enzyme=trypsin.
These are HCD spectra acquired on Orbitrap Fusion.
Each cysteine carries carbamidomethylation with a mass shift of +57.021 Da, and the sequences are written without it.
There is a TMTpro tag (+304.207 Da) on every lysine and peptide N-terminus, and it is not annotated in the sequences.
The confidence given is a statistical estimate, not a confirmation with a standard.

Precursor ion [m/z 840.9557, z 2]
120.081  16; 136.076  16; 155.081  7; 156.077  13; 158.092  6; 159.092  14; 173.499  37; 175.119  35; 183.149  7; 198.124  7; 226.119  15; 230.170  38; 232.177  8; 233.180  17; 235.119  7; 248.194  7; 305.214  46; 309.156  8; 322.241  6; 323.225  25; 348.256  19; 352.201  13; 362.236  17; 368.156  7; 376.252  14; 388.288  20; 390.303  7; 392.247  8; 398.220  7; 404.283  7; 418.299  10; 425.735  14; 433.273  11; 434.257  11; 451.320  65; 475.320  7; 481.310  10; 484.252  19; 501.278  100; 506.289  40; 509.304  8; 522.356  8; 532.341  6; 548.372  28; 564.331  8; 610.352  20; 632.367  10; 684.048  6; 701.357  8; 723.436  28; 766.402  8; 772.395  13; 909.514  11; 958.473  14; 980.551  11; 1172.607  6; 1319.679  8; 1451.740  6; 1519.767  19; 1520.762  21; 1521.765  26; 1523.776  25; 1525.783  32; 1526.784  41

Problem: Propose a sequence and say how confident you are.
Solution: GFTLWAAEPGATR
Probability correct: 99%

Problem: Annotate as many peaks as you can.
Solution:
120.081 → imm. F
158.092 → y1-17
159.092 → imm. W
175.119 → y1
226.119 → PGA internal
305.214 → intact tag
362.236 → b1
481.310 → a2
484.252 → y5-17
501.278 → y5
509.304 → b2
610.352 → b3
701.357 → y7
723.436 → b4
772.395 → y8
909.514 → b5
958.473 → y9
980.551 → b6
1172.607 → y11
1319.679 → y12

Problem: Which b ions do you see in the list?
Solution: b1, b2, b3, b4, b5 and b6.

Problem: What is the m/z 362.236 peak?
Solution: You are looking at b1 at m/z 362.236, which corresponds to the first residue (G), charge 1+.